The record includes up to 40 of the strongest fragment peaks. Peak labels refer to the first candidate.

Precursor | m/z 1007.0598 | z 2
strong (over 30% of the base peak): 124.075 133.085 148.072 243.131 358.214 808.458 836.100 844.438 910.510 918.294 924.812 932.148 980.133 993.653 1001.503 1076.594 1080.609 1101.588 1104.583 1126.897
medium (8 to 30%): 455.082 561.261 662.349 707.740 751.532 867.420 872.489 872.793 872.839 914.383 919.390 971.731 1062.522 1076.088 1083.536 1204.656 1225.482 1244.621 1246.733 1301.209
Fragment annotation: 662.349 (y6) | 872.489 (y16++) | 1076.594 (y10) | 1204.656 (y11)
First choice: [+43.0058]-LLEPLVTQVTTLVNTNSK
Match confidence: 35%
Observed mass: 2012.105 Da

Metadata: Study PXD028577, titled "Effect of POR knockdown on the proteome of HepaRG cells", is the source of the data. The specimen is from Homo sapiens. Recorded for this sample: strain: HepaRG; material: differentiated HepaRG cells; genotype: vector control. Digested with trypsin. Recorded on 6550 iFunnel Q-TOF LC/MS.